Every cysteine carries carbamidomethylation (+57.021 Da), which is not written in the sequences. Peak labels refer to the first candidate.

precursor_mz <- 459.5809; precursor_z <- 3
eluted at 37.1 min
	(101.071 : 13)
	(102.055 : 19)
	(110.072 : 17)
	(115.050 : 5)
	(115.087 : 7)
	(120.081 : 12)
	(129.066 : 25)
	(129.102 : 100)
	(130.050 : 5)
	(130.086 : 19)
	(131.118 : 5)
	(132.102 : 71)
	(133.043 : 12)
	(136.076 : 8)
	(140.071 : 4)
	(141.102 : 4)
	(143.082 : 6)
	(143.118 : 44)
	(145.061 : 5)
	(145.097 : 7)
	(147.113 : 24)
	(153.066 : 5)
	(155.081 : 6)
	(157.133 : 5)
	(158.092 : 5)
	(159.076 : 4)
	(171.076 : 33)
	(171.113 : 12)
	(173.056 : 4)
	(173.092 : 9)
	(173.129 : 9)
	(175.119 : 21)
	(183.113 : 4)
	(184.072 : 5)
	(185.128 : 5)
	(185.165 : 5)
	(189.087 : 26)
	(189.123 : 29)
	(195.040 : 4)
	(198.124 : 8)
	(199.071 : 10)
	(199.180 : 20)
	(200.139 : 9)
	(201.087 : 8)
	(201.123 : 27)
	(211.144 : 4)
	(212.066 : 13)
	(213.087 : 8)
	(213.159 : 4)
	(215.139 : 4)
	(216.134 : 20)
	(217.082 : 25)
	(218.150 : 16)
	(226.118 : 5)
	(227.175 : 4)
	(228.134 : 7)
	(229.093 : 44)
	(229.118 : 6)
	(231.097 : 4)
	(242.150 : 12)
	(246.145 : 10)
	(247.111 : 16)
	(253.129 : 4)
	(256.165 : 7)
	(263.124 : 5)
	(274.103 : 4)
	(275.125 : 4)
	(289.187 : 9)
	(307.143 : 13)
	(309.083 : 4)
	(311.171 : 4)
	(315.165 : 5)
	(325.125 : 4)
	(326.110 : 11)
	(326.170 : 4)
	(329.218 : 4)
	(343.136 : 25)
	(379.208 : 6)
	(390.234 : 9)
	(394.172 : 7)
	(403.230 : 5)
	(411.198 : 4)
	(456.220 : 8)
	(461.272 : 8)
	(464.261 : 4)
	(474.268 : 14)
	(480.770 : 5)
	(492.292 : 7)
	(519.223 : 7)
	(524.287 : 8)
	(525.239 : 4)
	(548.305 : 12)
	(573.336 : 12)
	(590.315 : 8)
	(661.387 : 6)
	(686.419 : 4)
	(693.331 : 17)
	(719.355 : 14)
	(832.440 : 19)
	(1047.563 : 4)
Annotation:
  129.102 y1-H2O
  201.123 y2-NH3
  189.087 a2
  217.082 b2
  147.113 y1
  130.086 y1-NH3
  832.440 y8
  102.055 Imm-E
  218.150 y2
  719.355 y7
  199.071 b2-H2O
  200.139 y2-H2O
  289.187 y3
  390.234 y4
  590.315 y6
  461.272 y5
  524.287 y10++
  145.097 y3++
  480.770 y9++
  315.165 ATAA internal
  329.218 LSK internal
  1047.563 y10
Plausible peptides:
1) TDLSKLEEATAAK (99%)
Molecular formula: C58H101N15O23
Measured neutral mass: 1375.721 Da
Stretches of unproven order: T1-D2

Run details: Sample species: Synechococcus elongatus PCC 7942 = FACHB-805. Conditions of this sample: strain: PCC 7942; material: isolated thylakoid membranes; genotype: wild type; medium: BG11; treatment: growth light (40 µmol photons m-2 s-1); time: 14 days. The proteins were cleaved with trypsin. Source instrument: Q Exactive.